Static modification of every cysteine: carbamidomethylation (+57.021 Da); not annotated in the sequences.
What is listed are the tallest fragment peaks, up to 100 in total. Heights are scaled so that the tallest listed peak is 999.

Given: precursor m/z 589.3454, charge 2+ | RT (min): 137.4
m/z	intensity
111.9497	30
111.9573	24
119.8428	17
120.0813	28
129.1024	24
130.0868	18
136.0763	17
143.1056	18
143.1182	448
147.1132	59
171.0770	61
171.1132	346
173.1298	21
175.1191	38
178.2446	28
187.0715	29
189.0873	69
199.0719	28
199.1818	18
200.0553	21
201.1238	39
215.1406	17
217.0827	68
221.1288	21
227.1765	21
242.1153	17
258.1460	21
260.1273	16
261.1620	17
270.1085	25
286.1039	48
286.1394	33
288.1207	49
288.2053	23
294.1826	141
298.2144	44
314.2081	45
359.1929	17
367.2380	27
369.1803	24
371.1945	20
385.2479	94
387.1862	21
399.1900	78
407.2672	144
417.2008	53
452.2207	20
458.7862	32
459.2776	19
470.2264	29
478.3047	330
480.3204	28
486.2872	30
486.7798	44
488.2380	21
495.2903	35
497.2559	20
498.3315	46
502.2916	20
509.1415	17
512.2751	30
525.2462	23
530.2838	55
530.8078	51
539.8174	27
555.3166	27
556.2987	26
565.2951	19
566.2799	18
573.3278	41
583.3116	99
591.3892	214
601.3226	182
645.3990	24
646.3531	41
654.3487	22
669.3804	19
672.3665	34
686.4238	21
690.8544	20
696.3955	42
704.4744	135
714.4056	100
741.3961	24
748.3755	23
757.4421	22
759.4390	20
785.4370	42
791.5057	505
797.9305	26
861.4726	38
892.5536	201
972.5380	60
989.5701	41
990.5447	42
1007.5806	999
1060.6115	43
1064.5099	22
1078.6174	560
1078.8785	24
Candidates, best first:
  VAN[Deamidated]TSLIALFK: very strong
Modified residues: deamidation on N3
Formula: C55H92N12O16
Calculated monoisotopic mass: 1176.6754 Da
Error: +0.7 ppm
Bonds covered: 10 of 10
Residues whose order the peaks leave open: none
Peak identities: 147.1132 (y1), 294.1826 (y2), 407.2672 (y3), 478.3047 (y4), 591.3892 (y5), 704.4744 (y6), 791.5057 (y7), 892.5536 (y8), 1007.5806 (y9), 1078.6174 (y10), 539.8174 (y10^2+), 171.1132 (b2), 286.1394 (b3), 387.1862 (b4), 129.1024 (y1-H2O), 130.0868 (y1-NH3), 989.5701 (y9-H2O), 495.2903 (y9-H2O^2+), 1060.6115 (y10-H2O), 530.8078 (y10-H2O^2+), 369.1803 (b4-H2O), 143.1182 (a2), 258.1460 (a3), 359.1929 (a4), 171.0770 (internal TS-H2O), 173.1298 (internal SL-CO), 187.0715 (internal AN[Deamidated]), 189.0873 (internal TS), 199.0719 (internal N[Deamidated]T-H2O), 199.1818 (internal LI-CO), 201.1238 (internal SL), 217.0827 (internal N[Deamidated]T), 227.1765 (internal LI), 261.1620 (internal LF), 270.1085 (internal AN[Deamidated]T-H2O), 288.1207 (internal AN[Deamidated]T), 298.2144 (internal LIA), 314.2081 (internal SLI), 385.2479 (internal SLIA), 417.2008 (internal N[Deamidated]TSL), 120.0813 (imm. F)

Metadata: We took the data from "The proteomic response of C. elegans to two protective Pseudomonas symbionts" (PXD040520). The sample material stems from Caenorhabditis elegans. Recorded for this sample: material: whole body; genotype: wild type; treatment: Escherichia coli OP50 (control); time: 12 h post L4 (young adult); medium: peptone-free medium plates. Digested with trypsin. Instrument: Orbitrap Fusion Lumos, HCD.